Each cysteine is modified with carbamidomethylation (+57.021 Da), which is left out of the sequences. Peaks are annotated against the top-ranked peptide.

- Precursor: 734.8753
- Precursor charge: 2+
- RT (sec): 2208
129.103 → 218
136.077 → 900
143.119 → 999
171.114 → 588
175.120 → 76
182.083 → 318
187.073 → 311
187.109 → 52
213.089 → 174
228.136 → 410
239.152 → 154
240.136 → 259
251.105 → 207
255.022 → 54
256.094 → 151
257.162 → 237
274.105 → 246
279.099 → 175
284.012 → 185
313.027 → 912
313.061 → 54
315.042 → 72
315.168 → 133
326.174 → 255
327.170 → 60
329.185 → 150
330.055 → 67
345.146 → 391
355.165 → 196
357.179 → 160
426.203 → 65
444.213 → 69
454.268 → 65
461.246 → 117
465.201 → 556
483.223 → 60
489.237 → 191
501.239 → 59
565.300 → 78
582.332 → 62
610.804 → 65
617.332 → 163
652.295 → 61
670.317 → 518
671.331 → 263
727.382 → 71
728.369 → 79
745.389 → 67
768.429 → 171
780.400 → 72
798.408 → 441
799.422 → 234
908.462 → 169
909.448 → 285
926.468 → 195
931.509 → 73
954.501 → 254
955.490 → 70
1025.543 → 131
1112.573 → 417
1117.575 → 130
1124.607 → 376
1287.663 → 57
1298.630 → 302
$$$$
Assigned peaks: {"immonium Y": 136.077, "a2": 143.119, "b2": 171.114, "y1": 182.083, "int. GE": 187.073, "int. SV": 187.109, "b3": 228.136, "int. DY-28": 251.105, "int. GES-18": 256.094, "int. QK": 257.162, "int. GES": 274.105, "int. DY": 279.099, "int. SVQ": 315.168, "int. PLD": 326.174, "a4": 329.185, "y2": 345.146, "b4": 357.179, "b5-18": 426.203, "b5": 444.213, "int. KPLD": 454.268, "int. PLDY": 489.237, "y5-18": 652.295, "y5": 670.317, "b7": 671.331, "y6-18": 780.400, "y6": 798.408, "b8": 799.422, "y7-18": 908.462, "y7-17": 909.448, "y7": 926.468, "y8": 1025.543, "y9": 1112.573, "b11": 1124.607, "b12": 1287.663, "y11": 1298.630}
Ranked matches:
1. AVGESVQKPLDYY, confident, 99%
Theoretical neutral mass: 1467.7246 Da
Precursor error: +7.8 ppm
Share of listed intensity explained: 68%
Cleavages seen: 9 of 12
From protein: UDP-glucose 4-epimerase (GALE, Q14376)
Position in protein: 93-105
Species: Homo sapiens
Residues whose order the peaks leave open: A1-V2, P9-D11

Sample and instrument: Biological source: Homo sapiens. Fragmentation was carried out by HCD.